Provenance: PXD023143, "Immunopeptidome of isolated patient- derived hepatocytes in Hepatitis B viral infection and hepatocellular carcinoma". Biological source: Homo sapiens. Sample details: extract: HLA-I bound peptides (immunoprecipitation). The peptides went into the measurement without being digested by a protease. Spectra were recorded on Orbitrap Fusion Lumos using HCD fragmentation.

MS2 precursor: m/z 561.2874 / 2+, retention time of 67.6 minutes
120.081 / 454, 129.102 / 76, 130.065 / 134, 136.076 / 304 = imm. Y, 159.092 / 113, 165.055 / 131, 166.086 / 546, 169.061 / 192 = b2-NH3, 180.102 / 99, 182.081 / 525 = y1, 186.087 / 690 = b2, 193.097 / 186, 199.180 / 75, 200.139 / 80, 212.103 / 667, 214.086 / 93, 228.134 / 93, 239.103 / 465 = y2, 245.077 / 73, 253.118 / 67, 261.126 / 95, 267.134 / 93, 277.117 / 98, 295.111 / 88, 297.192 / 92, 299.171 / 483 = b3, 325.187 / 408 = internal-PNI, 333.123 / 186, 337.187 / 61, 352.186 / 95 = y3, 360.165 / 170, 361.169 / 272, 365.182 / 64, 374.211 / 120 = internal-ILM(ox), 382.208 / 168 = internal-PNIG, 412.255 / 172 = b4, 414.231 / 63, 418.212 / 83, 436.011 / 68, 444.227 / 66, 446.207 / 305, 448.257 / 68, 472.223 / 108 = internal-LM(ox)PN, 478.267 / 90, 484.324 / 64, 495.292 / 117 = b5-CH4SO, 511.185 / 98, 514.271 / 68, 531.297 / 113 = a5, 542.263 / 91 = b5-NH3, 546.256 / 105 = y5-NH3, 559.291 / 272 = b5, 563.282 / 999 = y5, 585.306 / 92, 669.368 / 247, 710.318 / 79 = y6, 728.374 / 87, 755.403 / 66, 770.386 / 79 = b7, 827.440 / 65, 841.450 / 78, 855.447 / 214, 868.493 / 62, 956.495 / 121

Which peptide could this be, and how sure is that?
1) GQILM(ox)PNIGY (almost certain)

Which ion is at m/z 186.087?
The signal at m/z 186.087 is annotated b2: the first 2 residues (GQ), charge 1+.